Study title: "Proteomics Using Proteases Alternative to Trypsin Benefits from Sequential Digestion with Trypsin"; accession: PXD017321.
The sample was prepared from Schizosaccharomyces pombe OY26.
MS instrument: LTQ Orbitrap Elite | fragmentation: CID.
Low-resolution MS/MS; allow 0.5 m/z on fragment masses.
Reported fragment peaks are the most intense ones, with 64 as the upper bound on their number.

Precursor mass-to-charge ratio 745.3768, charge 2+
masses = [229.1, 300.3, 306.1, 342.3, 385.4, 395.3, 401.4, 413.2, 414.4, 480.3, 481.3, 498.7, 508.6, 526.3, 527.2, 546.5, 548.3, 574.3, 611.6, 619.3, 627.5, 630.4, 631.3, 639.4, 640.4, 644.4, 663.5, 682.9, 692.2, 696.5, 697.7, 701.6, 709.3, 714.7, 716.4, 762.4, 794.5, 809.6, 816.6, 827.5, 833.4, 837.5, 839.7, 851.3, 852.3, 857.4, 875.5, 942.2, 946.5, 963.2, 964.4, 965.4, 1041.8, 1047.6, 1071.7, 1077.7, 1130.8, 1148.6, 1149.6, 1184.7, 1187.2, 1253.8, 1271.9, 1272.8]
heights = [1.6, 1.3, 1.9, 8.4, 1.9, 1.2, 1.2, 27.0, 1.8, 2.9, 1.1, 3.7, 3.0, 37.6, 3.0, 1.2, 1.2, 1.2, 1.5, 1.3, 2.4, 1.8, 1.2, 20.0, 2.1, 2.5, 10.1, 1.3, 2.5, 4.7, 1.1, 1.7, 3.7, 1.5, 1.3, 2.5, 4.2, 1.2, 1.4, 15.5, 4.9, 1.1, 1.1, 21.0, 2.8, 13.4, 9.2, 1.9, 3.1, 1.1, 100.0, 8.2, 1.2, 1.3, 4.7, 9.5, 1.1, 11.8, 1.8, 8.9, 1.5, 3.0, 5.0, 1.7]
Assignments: 342.3 [b3+]; 413.2 [b4+]; 508.6 [b5-H2O+]; 526.3 [b5+]; 527.2 [b5+ M+1]; 639.4 [b6+]; 640.4 [b6+ M+1]; 663.5 [y6+]; 696.5 [b7+]; 697.7 [b7+ M+1]; 794.5 [y7+]; 827.5 [b8+]; 833.4 [y8-H2O+]; 851.3 [y8+]; 852.3 [y8+ M+1]; 946.5 [y9-H2O+]; 964.4 [y9+]; 965.4 [y9+ M+1]; 1071.7 [b10+]; 1077.7 [y10+]; 1148.6 [y11+]; 1149.6 [y11+ M+1]; 1184.7 [b11+]; 1253.8 [b12-H2O+]; 1271.9 [b12+]; 1272.8 [b12+ M+1]
Ranking:
1) DIIAILGMDELSEA (0.99)
Formula: C64H108N14O24S
Error: +0.6 ppm
Explained intensity: 80%
Cleavages seen: 9 of 13
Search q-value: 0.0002
Taxon: Schizosaccharomyces pombe
Stretches of unproven order: D1-I3, D9-E10, E13-A14